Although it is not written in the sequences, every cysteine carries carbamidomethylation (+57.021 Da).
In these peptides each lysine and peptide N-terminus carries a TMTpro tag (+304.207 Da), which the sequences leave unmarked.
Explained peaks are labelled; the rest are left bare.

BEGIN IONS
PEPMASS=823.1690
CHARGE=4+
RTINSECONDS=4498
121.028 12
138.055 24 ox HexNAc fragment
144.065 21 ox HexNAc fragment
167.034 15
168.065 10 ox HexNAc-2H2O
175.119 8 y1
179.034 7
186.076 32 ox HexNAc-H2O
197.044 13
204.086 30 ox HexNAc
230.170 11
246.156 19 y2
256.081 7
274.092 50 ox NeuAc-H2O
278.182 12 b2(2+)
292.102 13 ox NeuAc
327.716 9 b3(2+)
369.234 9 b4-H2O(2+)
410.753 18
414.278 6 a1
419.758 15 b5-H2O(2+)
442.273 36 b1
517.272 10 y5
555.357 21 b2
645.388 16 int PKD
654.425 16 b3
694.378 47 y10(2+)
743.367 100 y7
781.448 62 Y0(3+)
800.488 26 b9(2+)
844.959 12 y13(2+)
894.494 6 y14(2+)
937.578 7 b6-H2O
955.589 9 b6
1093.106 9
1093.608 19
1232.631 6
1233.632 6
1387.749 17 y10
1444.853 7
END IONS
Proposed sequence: HLVTTVPKDPEAAEAR, carrying O-linked sugar of composition HexNAc1Hex1NeuAc2 (+947.323 Da) at an undetermined site
Confidence in the match: 0.90
Measured neutral mass: 3288.647 Da

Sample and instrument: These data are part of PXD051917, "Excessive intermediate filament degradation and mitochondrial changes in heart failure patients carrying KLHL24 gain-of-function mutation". Species of origin: Homo sapiens. The digest was prepared with trypsin. Mass spectrometer: Orbitrap Exploris 480. Fragmentation method: HCD.